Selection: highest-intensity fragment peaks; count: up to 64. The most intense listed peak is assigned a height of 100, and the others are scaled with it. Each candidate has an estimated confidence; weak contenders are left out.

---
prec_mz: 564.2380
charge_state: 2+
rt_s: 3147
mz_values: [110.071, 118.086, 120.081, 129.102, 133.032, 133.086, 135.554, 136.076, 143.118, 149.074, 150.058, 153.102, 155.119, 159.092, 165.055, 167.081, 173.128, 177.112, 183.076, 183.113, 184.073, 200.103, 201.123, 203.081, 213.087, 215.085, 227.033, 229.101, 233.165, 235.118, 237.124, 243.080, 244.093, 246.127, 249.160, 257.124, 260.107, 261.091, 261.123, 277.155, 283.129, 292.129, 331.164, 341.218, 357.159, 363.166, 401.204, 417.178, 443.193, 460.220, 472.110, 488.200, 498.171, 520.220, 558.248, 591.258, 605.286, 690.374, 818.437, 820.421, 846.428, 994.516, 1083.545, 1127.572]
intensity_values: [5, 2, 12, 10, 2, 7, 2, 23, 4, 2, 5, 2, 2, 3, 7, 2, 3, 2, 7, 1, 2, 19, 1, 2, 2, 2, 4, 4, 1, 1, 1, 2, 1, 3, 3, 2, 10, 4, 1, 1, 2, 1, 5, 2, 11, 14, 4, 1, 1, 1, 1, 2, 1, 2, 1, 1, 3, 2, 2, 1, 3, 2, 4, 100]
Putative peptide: AQYPMQMQM (very strong, 99%)
Chemical formula: C47H74N12O14S3; Precursor mass error: +0.4 ppm; Matched intensity: 30%; Backbone bonds with an ion: 5 of 8; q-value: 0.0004; Protein: Histone acetyltransferase KAT6A (KAT6A, Q92794); Location: 1947-1955; Taxon: Homo sapiens
Peak identities:
150.058 y1
200.103 b2
363.166 b3
460.220 b4
591.258 b5
260.107 y2-H2O
261.091 y2-NH3
183.076 b2-NH3
443.193 b4-NH3
357.159 int. PMQ
488.200 int. PMQM
520.220 int. QYPM
136.076 imm(Y)

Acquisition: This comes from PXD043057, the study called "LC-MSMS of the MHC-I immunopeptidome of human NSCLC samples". The sample was taken from Homo sapiens. Conditions of this sample: material: lung tumor tissue; clinical group: non-small cell lung carcinoma; extract: MHC class I immunoprecipitation (W6/32), eluted peptides. Enzyme: none (no digestion step). MS instrument: orbitrap.